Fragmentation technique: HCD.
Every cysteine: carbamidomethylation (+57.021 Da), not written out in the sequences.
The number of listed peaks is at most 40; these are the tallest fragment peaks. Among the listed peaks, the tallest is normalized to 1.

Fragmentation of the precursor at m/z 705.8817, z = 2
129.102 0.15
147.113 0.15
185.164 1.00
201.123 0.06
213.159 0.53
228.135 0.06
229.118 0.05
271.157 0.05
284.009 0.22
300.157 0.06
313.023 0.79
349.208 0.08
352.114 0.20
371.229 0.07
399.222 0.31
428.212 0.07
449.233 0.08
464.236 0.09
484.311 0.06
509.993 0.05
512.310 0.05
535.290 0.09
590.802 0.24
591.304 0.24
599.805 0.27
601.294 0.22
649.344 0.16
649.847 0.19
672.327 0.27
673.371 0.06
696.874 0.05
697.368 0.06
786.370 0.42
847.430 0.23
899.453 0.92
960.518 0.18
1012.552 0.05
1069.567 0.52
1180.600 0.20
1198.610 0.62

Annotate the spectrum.
147.113,y1 +K
349.208,y3 +TT
464.236,y4 +D
601.294,y5 +H
672.327,y6 +A
786.370,y7 +N
899.453,y8 +L
1012.552,y9 +I
1069.567,y10 +G
535.290,y10²⁺
1198.610,y11 +E
599.805,y11²⁺
649.344,y12²⁺ +V
213.159,b2 +IV
399.222,b4 +EG
512.310,b5 +I
129.102,y1-H2O
1180.600,y11-H2O
590.802,y11-H2O²⁺
591.304,y11-NH3²⁺
185.164,a2
371.229,a4
484.311,a5
696.874,precursor-H2O²⁺
697.368,precursor-NH3²⁺
201.123,int. VE-CO
228.135,int. LN
229.118,int. VE
300.157,int. EGI
649.847,y12²⁺+i

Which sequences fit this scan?
IVEGILNAHDTTK
Assignment confidence: firm, 99%
Alternative assignments: none found

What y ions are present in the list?
y1, y3, y4, y5, y6, y7, y8, y9, y10, y11 and y12.

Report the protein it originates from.
Ubiquitin carboxyl-terminal hydrolase 32 (USP32, Q8NFA0), residues 318 to 330.

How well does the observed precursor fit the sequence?
The m/z should be 705.8830 in theory, so the error is -1.8 ppm.